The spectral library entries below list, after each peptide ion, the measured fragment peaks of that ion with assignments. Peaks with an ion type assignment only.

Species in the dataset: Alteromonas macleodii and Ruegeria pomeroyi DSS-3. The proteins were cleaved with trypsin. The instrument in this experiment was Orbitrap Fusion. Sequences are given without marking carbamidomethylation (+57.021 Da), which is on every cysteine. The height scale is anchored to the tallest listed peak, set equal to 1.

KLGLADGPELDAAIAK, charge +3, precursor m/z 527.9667
155.081 ... 0.197 <int(GP)>
157.133 ... 0.188 <int(LA-CO)>
159.076 ... 0.105 <int(AD-CO)>
171.113 ... 0.104 <int(LG)>
185.128 ... 0.156 <int(LA)>
187.071 ... 0.286 <int(AD)>
199.108 ... 0.143 <int(PE-CO)>
200.139 ... 0.129 <y2-H2O+>
201.123 ... 0.091 <y2-NH3+>
218.150 ... 0.720 <y2+>
227.102 ... 0.286 <int(PE)>
229.118 ... 0.138 <int(LD)>
256.165 ... 0.132 <int(AAI)>
258.108 ... 0.625 <int(DAA)>
284.124 ... 0.140 <int(GPE)>
300.155 ... 0.220 <int(LAD)>
331.234 ... 0.345 <y3+>
371.193 ... 0.459 <int(LDAA)>
384.297 ... 0.091 <a4+>
402.271 ... 0.274 <y4+>
412.292 ... 0.206 <b4+>
455.257 ... 0.103 <y9-H2O++>
455.334 ... 0.080 <a5+>
464.261 ... 0.177 <y9++>
473.308 ... 0.522 <y5+>
483.329 ... 0.307 <b5+>
580.345 ... 0.146 <b6-H2O+>
588.335 ... 1.000 <y6+>
598.359 ... 0.234 <b6+>
627.381 ... 0.113 <a7+>
637.367 ... 0.277 <b7-H2O+>
655.377 ... 0.869 <b7+>
701.419 ... 0.652 <y7+>
812.450 ... 0.278 <y8-H2O+>
813.443 ... 0.286 <y8-NH3+>
830.462 ... 0.276 <y8+>
853.479 ... 0.092 <a9+>
863.460 ... 0.177 <b9-H2O+>
881.472 ... 0.529 <b9+>
Assignment confidence: very strong

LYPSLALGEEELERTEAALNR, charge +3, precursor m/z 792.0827
157.097 ... 0.120 <int(PS-CO)>
157.133 ... 0.077 <int(LA-CO)>
167.081 ... 0.147 <int(PS-H2O)>
173.128 ... 0.063 <int(SL-CO)>
175.119 ... 0.174 <y1+>
185.092 ... 0.213 <int(PS)>
185.128 ... 0.078 <int(LA)>
201.123 ... 0.102 <int(SL)>
228.134 ... 0.109 <int(LN)>
249.159 ... 0.466 <a2+>
277.154 ... 0.123 <b2+>
280.165 ... 0.217 <int(PSL-H2O)>
298.176 ... 0.173 <int(PSL)>
300.155 ... 0.069 <int(LGE)>
369.213 ... 0.229 <int(PSLA)>
482.295 ... 0.078 <int(PSLAL)>
544.319 ... 0.074 <y5+>
586.818 ... 0.067 <y10++>
700.028 ... 0.117 <y19+++>
715.869 ... 0.082 <y12++>
780.385 ... 0.074 <y13++>
808.896 ... 0.755 <y14++>
865.440 ... 0.463 <y15++>
900.959 ... 0.503 <y16++>
957.499 ... 0.257 <y17++>
1001.018 ... 0.354 <y18++>
1040.535 ... 0.059 <y19-H2O++>
1049.544 ... 0.709 <y19++>
1050.041 ... 1.000 <y19++ 13C>
Assignment confidence: very strong